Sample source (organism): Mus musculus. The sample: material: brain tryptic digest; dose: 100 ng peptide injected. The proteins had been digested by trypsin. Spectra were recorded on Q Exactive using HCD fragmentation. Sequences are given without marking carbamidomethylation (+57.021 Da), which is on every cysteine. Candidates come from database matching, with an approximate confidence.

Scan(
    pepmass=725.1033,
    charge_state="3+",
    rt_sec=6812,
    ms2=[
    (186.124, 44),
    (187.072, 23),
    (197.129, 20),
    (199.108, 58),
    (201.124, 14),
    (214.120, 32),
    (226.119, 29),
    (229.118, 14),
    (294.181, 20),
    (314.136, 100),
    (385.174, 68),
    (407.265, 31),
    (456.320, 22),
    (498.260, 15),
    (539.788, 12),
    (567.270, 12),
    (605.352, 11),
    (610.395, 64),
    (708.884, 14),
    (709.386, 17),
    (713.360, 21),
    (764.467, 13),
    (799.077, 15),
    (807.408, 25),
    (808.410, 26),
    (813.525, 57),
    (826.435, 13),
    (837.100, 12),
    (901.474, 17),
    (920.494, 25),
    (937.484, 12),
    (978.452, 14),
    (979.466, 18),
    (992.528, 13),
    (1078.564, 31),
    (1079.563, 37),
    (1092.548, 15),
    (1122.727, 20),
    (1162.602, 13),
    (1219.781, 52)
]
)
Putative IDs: {"NVLSGQNLQPPVIPLFPVIK": "90%"}
PTMs: none
Monoisotopic mass: 2172.2671 Da
Share of listed intensity explained: 36%
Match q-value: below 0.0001
Protein: Rap guanine nucleotide exchange factor 2 (Rapgef2, Q8CHG7)
Location: 855-874
Observed mass: 2172.288 Da
Residues the ladder does not order: N1-V2, L3-N7, P11-I13, P14-F16, P17-K20
Fragment ions: 186.124 (a2); 214.120 (b2); 294.181 (internal-PPV); 407.265 (y7 2+); 456.320 (y4); 610.395 (y11 2+); 713.360 (b7); 813.525 (y7); 826.435 (b8); 937.484 (b9-NH3); 1122.727 (y10); 1219.781 (y11)